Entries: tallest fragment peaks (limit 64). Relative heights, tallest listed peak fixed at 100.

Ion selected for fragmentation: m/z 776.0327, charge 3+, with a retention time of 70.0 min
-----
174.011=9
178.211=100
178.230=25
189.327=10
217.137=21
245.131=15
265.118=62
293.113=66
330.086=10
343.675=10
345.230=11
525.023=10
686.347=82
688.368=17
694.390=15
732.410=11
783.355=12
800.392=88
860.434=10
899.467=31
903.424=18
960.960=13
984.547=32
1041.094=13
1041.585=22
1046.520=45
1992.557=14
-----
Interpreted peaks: y3 at 345.230, y6 at 686.347, y6 2+ at 343.675, y7 at 800.392, y8 at 899.467, y9 at 1046.520, y15 2+ at 903.424, y16 2+ at 960.960, b2 at 293.113, y7-NH3 at 783.355, a2 at 265.118
Top hit: YEIDTGEETK[GG]FVNPEDVAR
Confidence: fairly confident
PTMs: a diglycine remnant of ubiquitin on K10; Elemental formula: C100H152N26O38; Precursor error: +0.1 ppm; Backbone bonds with an ion: 8 of 18; Taxon: Homo sapiens; Measured neutral mass: 2325.076 Da; Residues the ladder does not order: Y1-E2, T5-K10, P14-D16, V17-R19

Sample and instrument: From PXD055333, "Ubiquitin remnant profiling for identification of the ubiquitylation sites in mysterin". Organism of origin: Homo sapiens. HEK293T lysates trypsin-digested; K-ε-GG ubiquitin remnant peptides enriched (PTMScan kit); EASY-nLC 1200 C18 120-min gradient; Orbitrap Fusion Lumos DDA, HCD 30%. Experimental condition: strain: HEK293T; material: cells; genotype: mysterin RING finger mutant (H4014N) overexpression; extract: K-ε-GG ubiquitin remnant peptide enrichment. Peptides were generated by digestion with trypsin. Instrument: Orbitrap Fusion Lumos, HCD.